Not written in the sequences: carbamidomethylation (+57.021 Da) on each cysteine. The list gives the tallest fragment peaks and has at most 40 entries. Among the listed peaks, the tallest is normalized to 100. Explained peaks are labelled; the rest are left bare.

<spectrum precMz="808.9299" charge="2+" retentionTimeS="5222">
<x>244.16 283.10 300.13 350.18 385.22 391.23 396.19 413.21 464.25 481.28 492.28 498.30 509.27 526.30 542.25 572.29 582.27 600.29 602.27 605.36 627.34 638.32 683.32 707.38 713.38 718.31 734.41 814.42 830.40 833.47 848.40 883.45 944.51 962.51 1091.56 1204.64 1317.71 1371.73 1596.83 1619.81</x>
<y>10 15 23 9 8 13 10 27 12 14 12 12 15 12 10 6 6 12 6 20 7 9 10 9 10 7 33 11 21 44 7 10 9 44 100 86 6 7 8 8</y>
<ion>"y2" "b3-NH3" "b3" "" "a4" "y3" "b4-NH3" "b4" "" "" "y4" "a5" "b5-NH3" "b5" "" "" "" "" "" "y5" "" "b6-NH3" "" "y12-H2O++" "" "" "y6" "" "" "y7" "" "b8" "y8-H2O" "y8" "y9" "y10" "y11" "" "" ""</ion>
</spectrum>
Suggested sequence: GQNLLEEVELTFPK
Conf.: 99%
PTMs: none | Molecular formula: C73H117N17O24 | Matched intensity: 76% | Backbone bonds with an ion: 10 of 13 | Observed mass: 1615.845 Da

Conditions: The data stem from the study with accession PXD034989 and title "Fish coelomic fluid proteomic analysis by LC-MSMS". The digest was prepared with trypsin. What were the spectra measured on? timsTOF Pro.